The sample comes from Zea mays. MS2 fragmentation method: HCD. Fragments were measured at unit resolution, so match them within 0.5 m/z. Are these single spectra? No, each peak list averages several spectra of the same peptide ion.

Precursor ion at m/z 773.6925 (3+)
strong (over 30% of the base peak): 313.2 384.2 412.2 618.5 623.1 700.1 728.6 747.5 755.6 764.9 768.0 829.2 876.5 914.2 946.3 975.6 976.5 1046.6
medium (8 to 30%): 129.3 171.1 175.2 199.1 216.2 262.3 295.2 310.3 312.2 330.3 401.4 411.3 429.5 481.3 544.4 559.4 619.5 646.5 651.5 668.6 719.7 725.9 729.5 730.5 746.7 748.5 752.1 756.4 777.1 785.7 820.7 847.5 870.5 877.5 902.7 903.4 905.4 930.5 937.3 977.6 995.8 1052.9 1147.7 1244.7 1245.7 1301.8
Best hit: QSNVSM[+15.9949]SNGPGPTAVEEGGNSRK
Probability correct: 99%
Elemental formula: C91H151N31O38S
Order not fixed by the main ion series: Q1-S2, G18-K23
Peak assignments: 129.3 y1-H2O, 199.1 b2-NH3, 216.2 b2, 312.2 b3-H2O, 313.2 b3-NH3, 330.3 b3, 411.3 b4-H2O, 412.2 b4-NH3, 544.4 y5-NH3, 618.5 y6, 619.5 y6 13C, 623.1 y12++, 651.5 y13++, 700.1 y14++, 728.6 y15++, 730.5 y7-NH3, 747.5 y7, 748.5 y7 13C, 768.0 precursor-H2O+++, 785.7 y16++, 829.2 y17++, 876.5 y8, 877.5 y8 13C, 902.7 y18++, 903.4 b9-H2O, 946.3 y19++, 975.6 y9, 976.5 y9 13C, 995.8 y20++, 1046.6 y10, 1052.9 y21++, 1147.7 y11, 1244.7 y12, 1245.7 y12 13C, 1301.8 y13